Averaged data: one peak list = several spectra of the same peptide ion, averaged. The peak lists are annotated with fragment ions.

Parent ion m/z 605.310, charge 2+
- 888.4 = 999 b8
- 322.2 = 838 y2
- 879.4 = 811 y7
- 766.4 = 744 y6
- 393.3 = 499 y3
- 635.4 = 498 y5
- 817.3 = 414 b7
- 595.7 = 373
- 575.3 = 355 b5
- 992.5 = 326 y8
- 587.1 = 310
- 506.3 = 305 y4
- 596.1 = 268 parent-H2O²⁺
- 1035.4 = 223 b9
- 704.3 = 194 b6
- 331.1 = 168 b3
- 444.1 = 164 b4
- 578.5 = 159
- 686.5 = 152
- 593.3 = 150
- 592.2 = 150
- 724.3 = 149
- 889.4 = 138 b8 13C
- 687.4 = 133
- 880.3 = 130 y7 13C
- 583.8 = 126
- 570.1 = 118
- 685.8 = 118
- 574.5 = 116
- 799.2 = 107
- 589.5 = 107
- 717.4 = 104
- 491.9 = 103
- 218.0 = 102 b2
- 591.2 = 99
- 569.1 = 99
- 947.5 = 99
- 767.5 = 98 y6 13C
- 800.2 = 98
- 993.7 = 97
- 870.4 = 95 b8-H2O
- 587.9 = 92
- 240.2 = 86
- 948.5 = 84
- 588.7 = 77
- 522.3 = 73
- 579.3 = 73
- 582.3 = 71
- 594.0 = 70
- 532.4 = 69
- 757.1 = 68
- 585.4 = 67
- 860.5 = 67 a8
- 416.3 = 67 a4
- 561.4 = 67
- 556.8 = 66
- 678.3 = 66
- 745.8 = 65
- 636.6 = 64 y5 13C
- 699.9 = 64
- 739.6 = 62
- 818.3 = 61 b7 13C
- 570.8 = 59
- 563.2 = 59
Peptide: GC[Carbamidomethyl]ILMELAFR (almost certain)
Monoisotopic mass: 1208.6046 Da
Matched intensity: 64%
Backbone bonds with an ion: 8 of 9
From protein: Vacuolar protein sorting-associated protein 74 (vps74, O14205)
Residues: 91-100
Protein's organism: Schizosaccharomyces pombe

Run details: The specimen is from Schizosaccharomyces pombe. The fragments were produced by CID. The fragment scans are low resolution (about ±0.5 m/z).